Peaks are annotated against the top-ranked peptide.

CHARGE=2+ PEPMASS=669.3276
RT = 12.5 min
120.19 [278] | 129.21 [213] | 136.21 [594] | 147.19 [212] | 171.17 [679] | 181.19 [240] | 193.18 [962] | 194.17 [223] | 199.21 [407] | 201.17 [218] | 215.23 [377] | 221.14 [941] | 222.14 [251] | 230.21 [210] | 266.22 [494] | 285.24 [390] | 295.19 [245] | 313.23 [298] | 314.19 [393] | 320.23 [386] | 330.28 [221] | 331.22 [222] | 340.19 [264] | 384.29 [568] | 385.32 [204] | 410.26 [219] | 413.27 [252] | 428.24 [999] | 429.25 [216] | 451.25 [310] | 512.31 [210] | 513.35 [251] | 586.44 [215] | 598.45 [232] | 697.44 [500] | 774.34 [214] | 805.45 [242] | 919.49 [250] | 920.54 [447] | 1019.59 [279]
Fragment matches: 129.21: y1-H2O, 136.21: imm. Y, 147.19: y1, 193.18: a2, 221.14: b2, 320.23: b3, 919.49: y8
Ranking:
1) GYVVDSYGNHVK (prob. 0.35)
Measured neutral mass: 1336.641 Da

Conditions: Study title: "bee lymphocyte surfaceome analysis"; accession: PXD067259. In terms of species, the sample is from Apis mellifera. Experimental condition: material: hemocytes; extract: cell-surface tryptic shaving peptides. The protease here was trypsin. Spectra from Orbitrap Exploris 240, fragmentation method HCD. Low-resolution MS/MS; allow 0.5 m/z on fragment masses.